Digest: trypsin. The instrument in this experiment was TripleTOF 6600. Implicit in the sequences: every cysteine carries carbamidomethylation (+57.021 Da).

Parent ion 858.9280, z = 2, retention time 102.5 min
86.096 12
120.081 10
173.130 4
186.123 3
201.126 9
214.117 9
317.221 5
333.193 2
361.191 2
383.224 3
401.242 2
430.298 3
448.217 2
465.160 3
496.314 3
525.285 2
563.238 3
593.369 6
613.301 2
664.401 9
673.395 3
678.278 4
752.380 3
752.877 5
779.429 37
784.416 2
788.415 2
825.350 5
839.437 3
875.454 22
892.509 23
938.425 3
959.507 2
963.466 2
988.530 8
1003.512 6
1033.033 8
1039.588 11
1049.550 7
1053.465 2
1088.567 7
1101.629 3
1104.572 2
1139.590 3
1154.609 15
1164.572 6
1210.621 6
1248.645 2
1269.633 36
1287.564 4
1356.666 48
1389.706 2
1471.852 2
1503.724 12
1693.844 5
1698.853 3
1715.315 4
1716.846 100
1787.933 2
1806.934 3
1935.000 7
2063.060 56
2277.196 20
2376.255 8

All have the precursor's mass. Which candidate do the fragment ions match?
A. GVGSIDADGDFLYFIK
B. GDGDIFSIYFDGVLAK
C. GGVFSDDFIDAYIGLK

C. b and y ions matched: 3 for A, 2 for B and 21 for C.

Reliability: 99%
Peaks accounted for:
86.096 imm(L/I)
120.081 imm(F)
186.123 a3
214.117 b3
317.221 y3
333.193 a4
361.191 b4
430.298 y4
448.217 b5
465.160 FSDD internal
563.238 b6
593.369 y5
664.401 y6
678.278 b7
752.380 y13++
752.877 y13++ 13C
779.429 y7
825.350 b8
892.509 y8
938.425 b9
1039.588 y9
1053.465 b10
1154.609 y10
1269.633 y11
1287.564 b12
1356.666 y12
1503.724 y13
1716.846 p
Probably mixed in: TVVTLGAQLSTLLDDGAYIQRGER (3+, m/z 859.46): b4 401.242, y9 1049.550, y10 1164.572, y15 1693.844, y16 1806.934, y17 1935.000, y19 2063.060, y21 2277.196, y22 2376.255